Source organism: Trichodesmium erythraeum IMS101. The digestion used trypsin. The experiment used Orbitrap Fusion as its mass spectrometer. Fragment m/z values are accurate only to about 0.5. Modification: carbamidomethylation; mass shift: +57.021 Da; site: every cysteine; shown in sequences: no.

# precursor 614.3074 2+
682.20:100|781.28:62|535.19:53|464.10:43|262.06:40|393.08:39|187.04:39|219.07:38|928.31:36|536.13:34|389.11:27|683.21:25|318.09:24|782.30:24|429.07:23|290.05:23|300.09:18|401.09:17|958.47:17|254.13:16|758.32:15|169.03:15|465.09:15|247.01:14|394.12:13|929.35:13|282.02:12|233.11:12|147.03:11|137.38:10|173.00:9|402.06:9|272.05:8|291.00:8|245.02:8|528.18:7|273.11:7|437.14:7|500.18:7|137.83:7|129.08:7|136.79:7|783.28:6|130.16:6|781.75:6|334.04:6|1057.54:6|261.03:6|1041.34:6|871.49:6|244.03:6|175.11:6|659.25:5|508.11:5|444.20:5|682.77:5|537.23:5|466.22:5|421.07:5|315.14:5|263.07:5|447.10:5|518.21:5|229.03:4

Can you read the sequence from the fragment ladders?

The precursor, m/z 614.3074 with charge state 2+, has neutral mass 1226.600 Da.

y series (read from the C-terminus; start 19.018, water plus a proton):
y1 147.03: +128.01 = K/Q
y2 262.06: +115.03 = D
y3 393.08: +131.02 = M
y4 464.10: +71.02 = A
y5 535.19: +71.09 = A
y6 682.20: +147.01 = F
y7 781.28: +99.08 = V
y8 928.31: +147.03 = F
y9 1041.34: +113.03 = L/I
How far from the last y ion to MH+? 186.27 = a gap, perhaps W, or A + D, or E + G, or S + V

Start at 1.007 (a proton) and follow the b series from the N-terminus:
b? 187.04: +186.03 = a gap, perhaps W, or A + D, or E + G, or S + V
b? 300.09: +113.05 = L/I

Sequence with mass gaps: [186.03]LFVFAAMD(K/Q). Mass does not tell L from I, so L stands for either.

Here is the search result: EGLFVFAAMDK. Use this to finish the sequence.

Gap 186.03 -> EG (186.064)
Its calculated mass is 1226.601 Da, and the precursor gives 1226.600.

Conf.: 99%
Labelled peaks: y(1)-H2O (129.08), y(1) (147.03), b(2)-H2O (169.03), b(2) (187.04), y(2)-H2O (244.03), y(2)-NH3 (245.02), y(2) (262.06), a(3) (272.05), b(3)-H2O (282.02), b(3) (300.09), y(3) (393.08), y(3) iso1 (394.12), b(4)-H2O (429.07), y(4) (464.10), y(4) iso1 (465.09), b(5)-H2O (528.18), y(5) (535.19), y(6) (682.20), y(7) (781.28), y(8) (928.31), y(8) iso1 (929.35), y(9) (1041.34)